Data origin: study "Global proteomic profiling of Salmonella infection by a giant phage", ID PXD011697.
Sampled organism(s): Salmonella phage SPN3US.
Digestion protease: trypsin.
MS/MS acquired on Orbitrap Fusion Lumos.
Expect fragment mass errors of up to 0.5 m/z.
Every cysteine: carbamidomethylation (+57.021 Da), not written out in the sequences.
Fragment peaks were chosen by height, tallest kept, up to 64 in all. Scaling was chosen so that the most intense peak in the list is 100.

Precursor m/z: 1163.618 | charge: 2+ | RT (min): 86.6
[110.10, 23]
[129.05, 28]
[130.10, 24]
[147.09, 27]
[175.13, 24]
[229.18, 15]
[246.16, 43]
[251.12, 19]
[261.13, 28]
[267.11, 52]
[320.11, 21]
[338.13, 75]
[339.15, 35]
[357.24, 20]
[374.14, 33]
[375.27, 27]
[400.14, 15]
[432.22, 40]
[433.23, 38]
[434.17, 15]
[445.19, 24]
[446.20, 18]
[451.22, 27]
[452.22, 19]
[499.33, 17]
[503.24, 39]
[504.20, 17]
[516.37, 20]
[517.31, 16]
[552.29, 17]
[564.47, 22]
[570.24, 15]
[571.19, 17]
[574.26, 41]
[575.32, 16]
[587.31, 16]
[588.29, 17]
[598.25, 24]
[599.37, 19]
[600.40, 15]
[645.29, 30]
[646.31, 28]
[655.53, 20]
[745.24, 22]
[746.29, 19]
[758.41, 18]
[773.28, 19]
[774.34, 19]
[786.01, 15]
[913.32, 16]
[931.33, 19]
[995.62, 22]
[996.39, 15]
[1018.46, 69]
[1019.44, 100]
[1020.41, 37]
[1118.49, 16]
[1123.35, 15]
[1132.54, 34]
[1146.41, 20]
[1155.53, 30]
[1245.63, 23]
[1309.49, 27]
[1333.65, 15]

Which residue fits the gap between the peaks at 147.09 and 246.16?
The distance between the peaks is 99.07, which fits the residue mass of valine (V), 99.07.

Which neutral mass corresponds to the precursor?
In daltons, 2325.221, from (m/z − 1.00728) × 2.

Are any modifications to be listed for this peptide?
Yes: oxidation on M6.

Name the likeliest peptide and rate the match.
EHALFM[+15.9949]HLTLVPYLAAAGEVK (very strong)

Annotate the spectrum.
110.10 H immonium | 129.05 y1-H2O+ | 147.09 y1+ | 229.18 y2-NH3+ | 246.16 y2+ | 267.11 b2+ | 320.11 b3-H2O+ | 338.13 b3+ | 357.24 y3-H2O+ | 432.22 y4+ | 451.22 b4+ | 503.24 y5+ | 504.20 y5+ isotope | 570.24 a5+ | 574.26 y6+ | 575.32 y6+ isotope | 598.25 b5+ | 645.29 y7+ | 745.24 b6+ | 758.41 y8+ | 1018.46 y10+ | 1155.53 precursor-NH3++

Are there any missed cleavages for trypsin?
None were missed.

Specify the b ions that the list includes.
b2, b3, b4, b5 and b6.

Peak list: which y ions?
y1, y2, y4, y5, y6, y7, y8 and y10.